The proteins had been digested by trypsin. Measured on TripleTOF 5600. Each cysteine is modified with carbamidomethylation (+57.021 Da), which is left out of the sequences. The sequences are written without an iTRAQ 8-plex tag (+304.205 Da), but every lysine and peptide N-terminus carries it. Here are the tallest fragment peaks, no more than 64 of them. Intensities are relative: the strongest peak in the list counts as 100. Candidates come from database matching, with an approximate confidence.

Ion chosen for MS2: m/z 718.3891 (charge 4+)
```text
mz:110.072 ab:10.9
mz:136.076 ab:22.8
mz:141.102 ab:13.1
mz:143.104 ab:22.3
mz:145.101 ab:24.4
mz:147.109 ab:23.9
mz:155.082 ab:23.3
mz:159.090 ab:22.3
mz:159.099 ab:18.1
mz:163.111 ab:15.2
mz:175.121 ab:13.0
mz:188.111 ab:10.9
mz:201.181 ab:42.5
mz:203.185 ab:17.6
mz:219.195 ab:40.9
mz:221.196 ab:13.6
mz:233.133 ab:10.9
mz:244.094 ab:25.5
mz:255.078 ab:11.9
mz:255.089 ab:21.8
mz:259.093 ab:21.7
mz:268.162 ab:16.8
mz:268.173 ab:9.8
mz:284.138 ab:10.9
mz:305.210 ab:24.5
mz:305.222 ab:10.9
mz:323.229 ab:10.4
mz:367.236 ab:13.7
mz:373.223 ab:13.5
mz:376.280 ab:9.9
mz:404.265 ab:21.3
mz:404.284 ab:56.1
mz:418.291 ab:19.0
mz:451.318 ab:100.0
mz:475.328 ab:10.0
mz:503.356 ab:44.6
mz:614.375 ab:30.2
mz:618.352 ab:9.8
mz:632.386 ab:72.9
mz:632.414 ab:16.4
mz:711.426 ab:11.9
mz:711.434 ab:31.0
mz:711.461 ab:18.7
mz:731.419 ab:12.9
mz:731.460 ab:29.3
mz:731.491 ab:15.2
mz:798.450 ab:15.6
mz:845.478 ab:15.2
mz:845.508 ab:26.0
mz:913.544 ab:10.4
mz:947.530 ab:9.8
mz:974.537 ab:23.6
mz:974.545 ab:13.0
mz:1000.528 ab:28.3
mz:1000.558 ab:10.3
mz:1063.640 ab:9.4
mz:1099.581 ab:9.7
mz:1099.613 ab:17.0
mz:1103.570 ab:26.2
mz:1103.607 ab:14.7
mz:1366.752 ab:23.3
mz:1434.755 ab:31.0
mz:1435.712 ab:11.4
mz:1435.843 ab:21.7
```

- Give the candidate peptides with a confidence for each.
  VVEVNEELNSSPGLVN[+0.9840]SSPYK
Probability correct: 0.95

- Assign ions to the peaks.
  451.318 is y1 | 614.375 is y2 | 711.434 is y3 | 1000.528 is y6 | 1099.581 is y7 | 1366.752 is y10 | 404.284 is b1 | 503.356 is b2 | 632.386 is b3 | 731.460 is b4 | 845.508 is b5 | 974.545 is b6 | 1103.607 is b7 | 376.280 is a1 | 367.236 is int(PGLV) | 136.076 is imm Y | 305.210 is cleaved tag

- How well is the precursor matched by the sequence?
  Since the calculated m/z is 718.3865, the error works out to +3.6 ppm.